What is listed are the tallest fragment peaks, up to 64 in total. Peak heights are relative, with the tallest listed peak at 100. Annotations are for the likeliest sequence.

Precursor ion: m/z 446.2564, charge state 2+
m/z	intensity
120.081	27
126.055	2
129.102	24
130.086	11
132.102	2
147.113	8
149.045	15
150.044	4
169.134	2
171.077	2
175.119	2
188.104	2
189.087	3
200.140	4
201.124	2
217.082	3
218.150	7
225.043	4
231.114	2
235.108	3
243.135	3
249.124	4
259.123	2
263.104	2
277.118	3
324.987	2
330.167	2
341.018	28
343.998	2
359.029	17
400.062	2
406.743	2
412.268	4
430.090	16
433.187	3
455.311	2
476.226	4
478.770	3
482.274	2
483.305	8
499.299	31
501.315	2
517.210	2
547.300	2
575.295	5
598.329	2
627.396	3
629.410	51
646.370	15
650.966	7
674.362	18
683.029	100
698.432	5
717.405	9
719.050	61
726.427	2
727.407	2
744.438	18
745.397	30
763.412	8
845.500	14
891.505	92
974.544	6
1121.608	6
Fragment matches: 147.113: y1 | 218.150: y2 | 629.410: y6 | 744.438: y7 | 263.104: b2 | 476.226: b4 | 575.295: b5 | 674.362: b6 | 745.397: b7 | 129.102: y1-H2O | 130.086: y1-NH3 | 200.140: y2-H2O | 201.124: y2-NH3 | 726.427: y7-H2O | 727.407: y7-NH3 | 235.108: a2 | 547.300: a5 | 646.370: a6 | 717.405: a7 | 891.505: precursor | 412.268: int(GRVV) | 120.081: Imm-F
Ranked matches:
- FDGRVVAK 99%
Formula: C40H66N12O11
Monoisotopic mass: 890.4974 Da
Share of listed intensity explained: 47%
Cleavages seen: 6 of 7
Protein match: Calcium load-activated calcium channel (TMCO1, Q9UM00)
Species: Homo sapiens
Order not fixed by the main ion series: G3-R4
Likely interfering peptide: NTFEFAKPVQR/3 at m/z 446.24, with 175.119: y1 | 499.299: y4 | 627.396: y5 | 698.432: y6 | 845.500: y7 | 974.544: y8 | 1121.608: y9

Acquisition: The sample under study is from Homo sapiens. Sample details: material: primary tumor tissue (colon); clinical group: colorectal adenocarcinoma; extract: HLA class I peptides (W6/32 immunoprecipitation). Enzyme: none (no digestion step). The instrument used was Orbitrap Ascend.